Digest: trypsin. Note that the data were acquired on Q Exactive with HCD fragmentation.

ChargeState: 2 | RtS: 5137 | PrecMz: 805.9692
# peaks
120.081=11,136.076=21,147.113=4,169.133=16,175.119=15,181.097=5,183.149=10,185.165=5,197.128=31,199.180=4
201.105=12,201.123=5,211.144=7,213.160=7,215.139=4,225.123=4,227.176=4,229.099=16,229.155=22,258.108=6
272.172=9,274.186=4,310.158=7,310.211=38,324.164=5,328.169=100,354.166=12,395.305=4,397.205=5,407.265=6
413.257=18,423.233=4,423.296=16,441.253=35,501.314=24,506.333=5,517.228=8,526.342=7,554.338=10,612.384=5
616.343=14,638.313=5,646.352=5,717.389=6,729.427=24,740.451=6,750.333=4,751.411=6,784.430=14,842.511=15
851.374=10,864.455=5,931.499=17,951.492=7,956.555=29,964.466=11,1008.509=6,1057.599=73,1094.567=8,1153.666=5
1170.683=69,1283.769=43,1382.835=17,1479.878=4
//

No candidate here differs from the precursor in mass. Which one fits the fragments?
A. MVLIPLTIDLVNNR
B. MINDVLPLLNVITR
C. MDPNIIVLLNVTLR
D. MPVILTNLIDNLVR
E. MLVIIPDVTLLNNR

It is D, MPVILTNLIDNLVR.

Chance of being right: 99%
Fragment assignments:
PV-28 internal: 169.133
y1: 175.119
VI-28 internal: 185.165
PV internal: 197.128
IL-28 internal: 199.180
a2: 201.105
VI internal: 213.160
LT internal: 215.139
IL internal: 227.176
b2: 229.099
y2: 274.186
b3-18: 310.158
PVI internal: 310.211
b3: 328.169
a4: 413.257
PVIL internal: 423.296
b4: 441.253
y4: 501.314
a5: 526.342
b5: 554.338
y5: 616.343
y6: 729.427
y13^2: 740.451
b7-18: 751.411
y7: 842.511
y8: 956.555
y9: 1057.599
y10-17: 1153.666
y10: 1170.683
y11: 1283.769
y12: 1382.835
y13: 1479.878
Another precursor seems to contribute: SHVVSQLQELQQEVEPILTVITDEEVMK (4+), giving y1 147.113, b3 324.164, b4 423.233, y6 750.333, y8 964.466, b9 1008.509